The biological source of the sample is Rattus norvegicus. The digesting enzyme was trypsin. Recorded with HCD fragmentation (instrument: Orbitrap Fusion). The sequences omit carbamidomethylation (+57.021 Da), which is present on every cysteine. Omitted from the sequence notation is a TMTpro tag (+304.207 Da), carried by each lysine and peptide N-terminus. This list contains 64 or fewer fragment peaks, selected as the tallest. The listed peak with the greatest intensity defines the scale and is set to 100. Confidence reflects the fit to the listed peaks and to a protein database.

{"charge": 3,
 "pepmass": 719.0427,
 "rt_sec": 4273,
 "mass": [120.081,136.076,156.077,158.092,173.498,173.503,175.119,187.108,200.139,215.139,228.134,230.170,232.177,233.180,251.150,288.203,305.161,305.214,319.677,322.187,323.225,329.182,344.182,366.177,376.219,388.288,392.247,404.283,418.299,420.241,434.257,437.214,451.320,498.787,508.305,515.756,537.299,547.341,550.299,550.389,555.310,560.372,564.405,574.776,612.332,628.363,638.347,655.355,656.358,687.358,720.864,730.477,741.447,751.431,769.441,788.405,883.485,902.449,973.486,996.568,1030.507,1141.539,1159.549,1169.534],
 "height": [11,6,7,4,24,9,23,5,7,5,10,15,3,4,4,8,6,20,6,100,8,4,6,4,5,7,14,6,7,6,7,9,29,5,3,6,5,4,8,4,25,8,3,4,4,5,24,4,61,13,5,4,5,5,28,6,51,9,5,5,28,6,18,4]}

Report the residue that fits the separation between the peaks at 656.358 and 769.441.
The separation is 113.083, consistent with leucine or isoleucine (L/I) at residue mass 113.084.

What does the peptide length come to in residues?
Residue count: 16.

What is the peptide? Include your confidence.
SYTLNIEGANTHLDFR (0.99)

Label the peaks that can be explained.
175.119 = y1, 322.187 = y2, 437.214 = y3, 550.299 = y4, 687.358 = y5, 344.182 = y5^2, 788.405 = y6, 902.449 = y7, 973.486 = y8, 1030.507 = y9, 515.756 = y9^2, 1159.549 = y10, 392.247 = b1, 555.310 = b2, 656.358 = b3, 769.441 = b4, 883.485 = b5, 996.568 = b6, 158.092 = y1-NH3, 305.161 = y2-NH3, 1141.539 = y10-H2O, 537.299 = b2-H2O, 638.347 = b3-H2O, 751.431 = b4-H2O, 628.363 = a3, 741.447 = a4, 200.139 = LN-CO internal, 215.139 = TL internal, 228.134 = LN internal, 251.150 = HL internal, 329.182 = TLN internal, 366.177 = HLD internal, 120.081 = imm(F), 136.076 = imm(Y), 305.214 = whole tag

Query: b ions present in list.
b1, b2, b3, b4, b5 and b6.